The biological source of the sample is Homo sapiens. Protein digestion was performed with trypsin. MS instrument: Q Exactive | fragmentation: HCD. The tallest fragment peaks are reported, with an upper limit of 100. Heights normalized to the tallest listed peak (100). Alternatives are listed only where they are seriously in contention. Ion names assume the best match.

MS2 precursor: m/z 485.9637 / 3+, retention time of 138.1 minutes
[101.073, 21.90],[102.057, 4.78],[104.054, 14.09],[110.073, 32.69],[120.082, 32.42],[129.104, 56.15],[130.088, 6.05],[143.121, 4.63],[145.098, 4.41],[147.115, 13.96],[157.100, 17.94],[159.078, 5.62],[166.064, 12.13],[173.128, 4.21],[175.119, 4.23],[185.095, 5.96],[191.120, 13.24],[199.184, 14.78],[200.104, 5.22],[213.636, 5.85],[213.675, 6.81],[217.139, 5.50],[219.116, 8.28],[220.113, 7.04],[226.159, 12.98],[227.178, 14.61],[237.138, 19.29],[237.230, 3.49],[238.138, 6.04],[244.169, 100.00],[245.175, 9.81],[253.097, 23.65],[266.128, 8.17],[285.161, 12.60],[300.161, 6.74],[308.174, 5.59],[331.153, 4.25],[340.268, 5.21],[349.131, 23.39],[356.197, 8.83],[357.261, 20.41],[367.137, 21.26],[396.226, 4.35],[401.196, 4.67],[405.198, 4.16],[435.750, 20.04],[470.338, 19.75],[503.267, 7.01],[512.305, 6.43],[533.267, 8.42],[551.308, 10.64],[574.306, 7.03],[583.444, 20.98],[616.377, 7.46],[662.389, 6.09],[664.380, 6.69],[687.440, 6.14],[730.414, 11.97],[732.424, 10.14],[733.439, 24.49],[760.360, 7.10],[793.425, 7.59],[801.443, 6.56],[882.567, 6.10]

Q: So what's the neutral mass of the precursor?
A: 1454.869 Da, obtained as 3 × (m/z − 1.00728).

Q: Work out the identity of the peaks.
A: y1 (147.115) | y2 (244.169) | y4 (470.338) | y8 (882.567) | b2 (157.100) | b3 (285.161) | b4 (356.197) | b5 (503.267) | b6 (574.306) | y1-NH3 (130.088) | y2-H2O (226.159) | a2 (129.104) | DAL internal (300.161) | Q immonium (101.073) | F immonium (120.082)

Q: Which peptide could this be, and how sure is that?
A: GVQAFADALLIIPK
Match probability: 0.99

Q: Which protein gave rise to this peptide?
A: T-complex protein 1 subunit zeta (CCT6A, P40227), residues 436 to 449; the same sequence is also encoded elsewhere (other genes: 1).

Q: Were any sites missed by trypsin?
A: No, none.

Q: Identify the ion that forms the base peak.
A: At m/z 244.169 the ion is y2, which denotes the last 2 residues (PK), charge 1+.